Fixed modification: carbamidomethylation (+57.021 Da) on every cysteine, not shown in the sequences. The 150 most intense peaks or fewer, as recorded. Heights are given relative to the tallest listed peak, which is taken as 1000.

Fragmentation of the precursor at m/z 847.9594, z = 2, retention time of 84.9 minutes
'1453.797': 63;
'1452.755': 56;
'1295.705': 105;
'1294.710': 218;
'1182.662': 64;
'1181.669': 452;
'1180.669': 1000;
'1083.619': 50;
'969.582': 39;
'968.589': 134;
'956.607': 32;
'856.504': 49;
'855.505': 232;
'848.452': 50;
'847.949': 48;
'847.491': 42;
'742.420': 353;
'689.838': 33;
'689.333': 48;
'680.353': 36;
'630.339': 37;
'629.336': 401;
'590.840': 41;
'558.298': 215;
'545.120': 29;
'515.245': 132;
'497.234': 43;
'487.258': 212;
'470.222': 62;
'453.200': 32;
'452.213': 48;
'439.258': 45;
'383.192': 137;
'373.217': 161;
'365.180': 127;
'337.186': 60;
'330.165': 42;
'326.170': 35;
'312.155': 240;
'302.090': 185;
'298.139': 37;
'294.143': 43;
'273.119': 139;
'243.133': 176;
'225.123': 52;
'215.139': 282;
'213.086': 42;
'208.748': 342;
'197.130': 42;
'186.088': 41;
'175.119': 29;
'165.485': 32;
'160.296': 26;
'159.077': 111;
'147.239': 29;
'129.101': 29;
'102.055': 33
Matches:
1. EISANPDLLIAANPTR	0.99
Elemental formula: C73H123N21O25
Error: +2.6 ppm
Share of listed intensity explained: 76%
Cleavages seen: 13 of 15
Protein match: Heme ABC transporter ATP-binding protein (BSQ49_11375, A0A3Q8CAG3)
Species: Liquorilactobacillus hordei
Measured neutral mass: 1693.904 Da
Peak identities: 175.119 y1 | 373.217 y3 | 487.258 y4 | 558.298 y5 | 629.336 y6 | 742.420 y7 | 855.505 y8 | 968.589 y9 | 1083.619 y10 | 1180.669 y11 | 590.840 y11(2+) | 1294.710 y12 | 243.133 b2 | 330.165 b3 | 515.245 b5 | 225.123 b2-H2O | 312.155 b3-H2O | 383.192 b4-H2O | 497.234 b5-H2O | 102.055 a1 | 215.139 a2 | 159.077 SA internal | 186.088 AN internal | 213.086 PD internal | 273.119 SAN internal | 326.170 PDL internal | 439.258 PDLL internal | 630.339 y6 M+1 | 856.504 y8 M+1 | 1181.669 y11 M+1 | 1295.705 y12 M+1

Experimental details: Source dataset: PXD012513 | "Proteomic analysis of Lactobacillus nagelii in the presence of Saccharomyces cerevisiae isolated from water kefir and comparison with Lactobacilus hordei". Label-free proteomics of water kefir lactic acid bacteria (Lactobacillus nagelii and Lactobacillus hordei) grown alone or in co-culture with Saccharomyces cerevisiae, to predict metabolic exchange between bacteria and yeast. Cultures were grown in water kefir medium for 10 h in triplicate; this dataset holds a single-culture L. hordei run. Sample details: organism: Liquorilactobacillus hordei; strain: TMW 1.1822; material: whole culture cells; treatment: none (single culture); time: 10 hour; medium: water kefir medium. Digestion: trypsin. Peptides were fragmented with HCD and the spectra were recorded on Q Exactive HF.